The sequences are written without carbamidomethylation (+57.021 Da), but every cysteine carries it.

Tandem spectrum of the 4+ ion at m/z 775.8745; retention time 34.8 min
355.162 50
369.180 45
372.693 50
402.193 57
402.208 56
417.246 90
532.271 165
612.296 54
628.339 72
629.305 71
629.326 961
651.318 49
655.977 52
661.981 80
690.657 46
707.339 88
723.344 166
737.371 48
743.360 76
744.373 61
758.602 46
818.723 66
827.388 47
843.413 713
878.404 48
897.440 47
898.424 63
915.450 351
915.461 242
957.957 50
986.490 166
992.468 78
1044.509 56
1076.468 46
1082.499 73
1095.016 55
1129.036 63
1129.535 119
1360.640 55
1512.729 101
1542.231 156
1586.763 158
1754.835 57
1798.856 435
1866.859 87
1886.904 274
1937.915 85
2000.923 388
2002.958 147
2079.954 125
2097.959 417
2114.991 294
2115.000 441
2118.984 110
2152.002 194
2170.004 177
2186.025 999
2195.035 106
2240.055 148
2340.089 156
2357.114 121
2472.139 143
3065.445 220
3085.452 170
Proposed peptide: TTAQIHTNYRDGLDVNSNNAATNPN(+0.98)GVNK
Probability: 95%
Modifications: deamidation on N25
Formula: C127H202N42O49
Mass error: +2.7 ppm
Intensity explained: 59%
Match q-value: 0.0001
Source protein: Outer membrane protein beta-barrel domain-containing protein (Fjoh_1311, A5FKD0)
Order taken from the database: T1-Q4, I5-R10, G12-D14, N16-S17, G26-K29
Peak identities:
355.162 50 n/a
369.180 45 int PN(+0.98)GV
372.693 50 n/a
402.193 57 b4
402.208 56 n/a
417.246 90 y4
532.271 165 y5
612.296 54 y6-NH3
628.339 72 n/a
629.305 71 n/a
629.326 961 y6
651.318 49 b11^2+
655.977 52 n/a
661.981 80 n/a
690.657 46 n/a
707.339 88 n/a
723.344 166 n/a
737.371 48 n/a
743.360 76 y7
744.373 61 n/a
758.602 46 n/a
818.723 66 n/a
827.388 47 y8-NH3
843.413 713 b15^2+
878.404 48 n/a
897.440 47 y9-H2O
898.424 63 y9-NH3
915.450 351 y9
915.461 242 n/a
957.957 50 y19^2+
986.490 166 y10
992.468 78 b18-NH3^2+
1044.509 56 n/a
1076.468 46 n/a
1082.499 73 n/a
1095.016 55 n/a
1129.036 63 b21^2+
1129.535 119 b21^2+ iso1
1360.640 55 n/a
1512.729 101 n/a
1542.231 156 n/a
1586.763 158 b14
1754.835 57 n/a
1798.856 435 n/a
1866.859 87 n/a
1886.904 274 b17
1937.915 85 n/a
2000.923 388 b18
2002.958 147 n/a
2079.954 125 n/a
2097.959 417 b19-NH3
2114.991 294 b19
2115.000 441 n/a
2118.984 110 n/a
2152.002 194 n/a
2170.004 177 n/a
2186.025 999 b20
2195.035 106 n/a
2240.055 148 b21-NH3
2340.089 156 b22-H2O
2357.114 121 n/a
2472.139 143 b23
3065.445 220 n/a
3085.452 170 n/a

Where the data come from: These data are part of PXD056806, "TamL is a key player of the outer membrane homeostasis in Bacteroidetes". Species of origin: Flavobacterium johnsoniae. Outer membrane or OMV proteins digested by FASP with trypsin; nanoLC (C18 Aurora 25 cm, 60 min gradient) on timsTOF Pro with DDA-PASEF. The sample: medium: CYE medium. enzyme=trypsin. The experiment used timsTOF Pro as its mass spectrometer.